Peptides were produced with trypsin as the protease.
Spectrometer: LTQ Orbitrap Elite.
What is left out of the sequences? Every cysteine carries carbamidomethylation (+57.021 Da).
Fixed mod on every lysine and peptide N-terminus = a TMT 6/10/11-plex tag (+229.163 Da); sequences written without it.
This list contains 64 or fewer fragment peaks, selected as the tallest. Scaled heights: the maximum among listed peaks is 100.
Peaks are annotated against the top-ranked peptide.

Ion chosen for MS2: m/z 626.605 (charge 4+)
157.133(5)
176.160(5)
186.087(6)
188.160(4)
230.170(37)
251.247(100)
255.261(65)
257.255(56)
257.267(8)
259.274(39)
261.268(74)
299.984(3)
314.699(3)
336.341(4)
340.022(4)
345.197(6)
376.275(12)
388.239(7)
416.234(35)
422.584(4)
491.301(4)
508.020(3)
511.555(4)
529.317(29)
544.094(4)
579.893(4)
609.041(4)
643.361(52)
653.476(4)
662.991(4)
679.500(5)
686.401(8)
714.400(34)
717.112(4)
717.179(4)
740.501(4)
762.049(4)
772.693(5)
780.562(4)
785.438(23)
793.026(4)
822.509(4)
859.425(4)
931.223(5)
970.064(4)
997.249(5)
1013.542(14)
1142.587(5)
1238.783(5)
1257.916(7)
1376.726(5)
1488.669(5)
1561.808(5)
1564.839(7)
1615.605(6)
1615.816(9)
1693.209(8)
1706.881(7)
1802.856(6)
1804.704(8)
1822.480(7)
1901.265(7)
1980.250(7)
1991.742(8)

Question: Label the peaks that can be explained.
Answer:
| m/z | ion |
|---|---|
| 376.275 | y(1) +K |
| 491.301 | y(2) +D |
| 345.197 | b(1) +D |
| 416.234 | b(2) +A |
| 529.317 | b(3) +L |
| 643.361 | b(4) +N |
| 714.400 | b(5) +A |
| 785.438 | b(6) +A |
| 1013.542 | b(8) +ID |
| 1142.587 | b(9) +E |
| 388.239 | a(2) |
| 686.401 | a(5) |
| 230.170 | whole tag |

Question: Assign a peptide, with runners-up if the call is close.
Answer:
1. DALNAAIDEEIKRDDK	0.99

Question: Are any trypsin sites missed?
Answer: Count: 2. Location: after K12 and R13.